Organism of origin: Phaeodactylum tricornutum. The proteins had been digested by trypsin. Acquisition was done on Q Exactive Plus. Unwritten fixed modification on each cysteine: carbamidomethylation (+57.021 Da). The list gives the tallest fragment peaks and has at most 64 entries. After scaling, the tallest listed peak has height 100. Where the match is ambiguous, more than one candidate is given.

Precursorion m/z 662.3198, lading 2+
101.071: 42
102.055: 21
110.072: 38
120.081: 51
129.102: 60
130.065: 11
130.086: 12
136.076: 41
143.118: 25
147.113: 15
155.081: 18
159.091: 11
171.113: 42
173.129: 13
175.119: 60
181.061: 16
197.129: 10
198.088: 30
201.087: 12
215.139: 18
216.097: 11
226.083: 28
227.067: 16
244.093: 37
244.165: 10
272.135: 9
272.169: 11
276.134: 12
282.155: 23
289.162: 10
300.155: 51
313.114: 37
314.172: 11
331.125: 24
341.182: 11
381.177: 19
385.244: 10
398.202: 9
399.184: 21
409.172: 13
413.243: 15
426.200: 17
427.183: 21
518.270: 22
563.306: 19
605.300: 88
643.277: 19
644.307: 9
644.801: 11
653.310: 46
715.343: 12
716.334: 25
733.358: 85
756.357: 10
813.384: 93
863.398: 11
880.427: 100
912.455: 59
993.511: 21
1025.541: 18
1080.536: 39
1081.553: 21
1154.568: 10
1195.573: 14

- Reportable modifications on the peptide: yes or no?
  No, none.

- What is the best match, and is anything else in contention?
  QDSLFQSTQNR
Confidence: near certain

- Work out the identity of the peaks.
  y7+ = 880.427 | y5+ = 605.300 | y6+ = 733.358 | y1+ = 175.119 | imm(F) = 120.081 | prec-H2O++ = 653.310 | a1+ = 101.071 | y9+ = 1080.536 | b3-H2O+ = 313.114 | b2+ = 244.093 | b2-H2O+ = 226.083 | y6-NH3+ = 716.334 | b3+ = 331.125 | y4+ = 518.270 | b4-NH3+ = 427.183 | y8+ = 993.511 | b4-H2O+ = 426.200 | b2-NH3+ = 227.067 | y10+ = 1195.573 | internal FQ = 276.134 | y6-H2O+ = 715.343 | y7-NH3+ = 863.398 | a2+ = 216.097 | y2+ = 289.162 | y2-NH3+ = 272.135
Probably mixed in: VAEIVGLSEHDR, charge 2, m/z 662.85; its peaks: b2+ = 171.113 | b3+ = 300.155 | b4+ = 413.243 | y5+ = 643.277 | y7+ = 813.384 | y8+ = 912.455 | y9+ = 1025.541